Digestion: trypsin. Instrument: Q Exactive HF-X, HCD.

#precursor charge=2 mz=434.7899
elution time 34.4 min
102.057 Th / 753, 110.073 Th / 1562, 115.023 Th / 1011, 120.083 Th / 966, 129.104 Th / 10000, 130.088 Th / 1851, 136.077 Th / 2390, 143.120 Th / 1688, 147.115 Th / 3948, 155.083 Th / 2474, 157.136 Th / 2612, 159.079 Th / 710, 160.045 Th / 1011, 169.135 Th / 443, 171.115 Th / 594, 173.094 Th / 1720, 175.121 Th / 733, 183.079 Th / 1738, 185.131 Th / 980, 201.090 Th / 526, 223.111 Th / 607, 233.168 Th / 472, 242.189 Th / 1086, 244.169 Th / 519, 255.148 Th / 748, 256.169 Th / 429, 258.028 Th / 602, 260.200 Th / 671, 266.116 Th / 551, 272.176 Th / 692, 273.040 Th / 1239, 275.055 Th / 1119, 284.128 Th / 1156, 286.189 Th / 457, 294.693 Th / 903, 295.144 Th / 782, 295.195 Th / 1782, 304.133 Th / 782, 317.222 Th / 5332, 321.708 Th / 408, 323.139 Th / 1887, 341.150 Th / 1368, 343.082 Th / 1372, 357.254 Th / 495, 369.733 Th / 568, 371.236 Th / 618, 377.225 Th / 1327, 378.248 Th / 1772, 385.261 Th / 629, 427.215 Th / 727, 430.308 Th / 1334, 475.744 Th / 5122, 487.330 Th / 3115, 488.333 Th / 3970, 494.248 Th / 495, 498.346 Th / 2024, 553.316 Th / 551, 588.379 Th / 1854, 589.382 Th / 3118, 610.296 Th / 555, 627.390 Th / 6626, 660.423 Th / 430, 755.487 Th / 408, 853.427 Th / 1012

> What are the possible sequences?
LKEIIPR, 0.99

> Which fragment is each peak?
627.390 → y5
498.346 → y4
378.248 → y6^2
242.189 → b2
102.057 → imm. E
255.148 → y2-NH3
175.121 → y1
272.176 → y2
385.261 → y3
371.236 → b3
369.733 → y6-NH3^2
755.487 → y6

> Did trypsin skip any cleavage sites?
1 skipped, after K2.

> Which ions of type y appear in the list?
y1, y2, y3, y4, y5 and y6.